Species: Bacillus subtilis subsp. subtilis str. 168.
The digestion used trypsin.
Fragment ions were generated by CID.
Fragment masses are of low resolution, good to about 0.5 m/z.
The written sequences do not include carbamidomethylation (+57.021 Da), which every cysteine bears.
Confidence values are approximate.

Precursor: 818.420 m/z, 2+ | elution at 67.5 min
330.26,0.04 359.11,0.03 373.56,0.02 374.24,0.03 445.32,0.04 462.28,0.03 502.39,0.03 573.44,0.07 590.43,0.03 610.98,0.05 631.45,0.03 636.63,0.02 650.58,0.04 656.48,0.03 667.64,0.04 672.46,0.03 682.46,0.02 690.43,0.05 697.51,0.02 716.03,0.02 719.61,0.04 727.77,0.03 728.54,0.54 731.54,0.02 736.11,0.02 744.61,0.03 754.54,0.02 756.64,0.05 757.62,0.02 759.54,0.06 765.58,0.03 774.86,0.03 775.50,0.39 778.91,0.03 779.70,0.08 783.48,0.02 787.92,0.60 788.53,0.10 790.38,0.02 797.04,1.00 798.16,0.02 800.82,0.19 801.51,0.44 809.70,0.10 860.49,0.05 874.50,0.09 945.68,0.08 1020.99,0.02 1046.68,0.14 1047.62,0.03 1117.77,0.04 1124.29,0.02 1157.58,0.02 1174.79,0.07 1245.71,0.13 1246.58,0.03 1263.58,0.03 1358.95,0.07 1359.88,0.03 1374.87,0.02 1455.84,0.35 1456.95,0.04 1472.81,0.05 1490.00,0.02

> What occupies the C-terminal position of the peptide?
Lysine, written K.

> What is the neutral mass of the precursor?
From (m/z − 1.00728) × 2 we get 1634.825 Da.

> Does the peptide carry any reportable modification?
Yes, this peptide has carbamylation on the N-terminus.

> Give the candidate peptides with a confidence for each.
{"[+43.0058]-HPLAQTADQEELIK": 0.90}

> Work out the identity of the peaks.
462.28  b4
502.39  y4
573.44  b5-NH3
590.43  b5
631.45  y5
728.54  y13++
744.61  b7-H2O
759.54  y6
809.70  precursor-H2O++
860.49  b8-NH3
874.50  y7
945.68  y8
1046.68  y9
1047.62  y9 iso1
1174.79  y10
1245.71  y11
1263.58  b11
1455.84  y13
1456.95  y13 iso1
1472.81  b13-NH3
1490.00  b13